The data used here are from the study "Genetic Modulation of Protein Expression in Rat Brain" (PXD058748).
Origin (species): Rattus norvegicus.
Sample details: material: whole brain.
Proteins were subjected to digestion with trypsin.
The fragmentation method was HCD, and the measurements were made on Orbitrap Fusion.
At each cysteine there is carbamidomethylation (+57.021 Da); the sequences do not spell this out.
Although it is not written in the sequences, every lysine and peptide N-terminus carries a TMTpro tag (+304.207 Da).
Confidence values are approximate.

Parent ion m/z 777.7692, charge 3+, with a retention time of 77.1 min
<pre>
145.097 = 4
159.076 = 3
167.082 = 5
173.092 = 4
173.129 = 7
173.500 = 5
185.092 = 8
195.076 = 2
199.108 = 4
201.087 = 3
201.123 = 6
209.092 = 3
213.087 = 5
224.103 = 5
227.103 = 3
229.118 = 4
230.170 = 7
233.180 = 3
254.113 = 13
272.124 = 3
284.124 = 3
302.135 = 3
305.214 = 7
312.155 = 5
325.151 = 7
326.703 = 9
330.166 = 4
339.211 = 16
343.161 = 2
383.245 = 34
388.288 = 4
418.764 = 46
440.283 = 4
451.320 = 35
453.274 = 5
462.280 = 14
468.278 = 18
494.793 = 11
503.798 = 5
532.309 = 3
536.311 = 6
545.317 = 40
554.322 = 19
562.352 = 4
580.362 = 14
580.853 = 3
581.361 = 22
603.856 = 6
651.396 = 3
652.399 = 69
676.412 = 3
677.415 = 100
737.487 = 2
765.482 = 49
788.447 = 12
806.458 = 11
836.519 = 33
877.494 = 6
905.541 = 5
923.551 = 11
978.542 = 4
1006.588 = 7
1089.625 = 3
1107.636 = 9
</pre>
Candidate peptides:
- YIAIASTTVETAEPEK	0.99
Theoretical neutral mass: 2330.2866 Da
Intensity explained: 64%
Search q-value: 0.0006
Neutral mass: 2330.286 Da
Labelled peaks:
m/z 677.42: y3
m/z 652.40: b3
m/z 765.48: b4
m/z 451.32: y1
m/z 836.52: b5
m/z 581.36: b2
m/z 468.28: b1
m/z 339.21: y3^2
m/z 580.36: y2
m/z 788.45: y4-H2O
m/z 806.46: y4
m/z 923.55: b6
m/z 1107.64: b8-H2O
m/z 1006.59: b7-H2O
m/z 173.13: int TV-CO
m/z 305.21: tag ion
m/z 877.49: y5
m/z 201.12: int TV
m/z 905.54: b6-H2O
m/z 312.16: int TVE-H2O
m/z 173.09: int TA
m/z 229.12: int VE
m/z 199.11: int EP-CO
m/z 978.54: y6
m/z 562.35: y2-H2O
m/z 330.17: int TVE
m/z 145.10: int TA-CO
m/z 440.28: a1
m/z 159.08: int AS
m/z 302.14: int ETA
m/z 284.12: int ETA-H2O
m/z 201.09: int AE
m/z 227.10: int EP
m/z 209.09: int EP-H2O
m/z 737.49: a4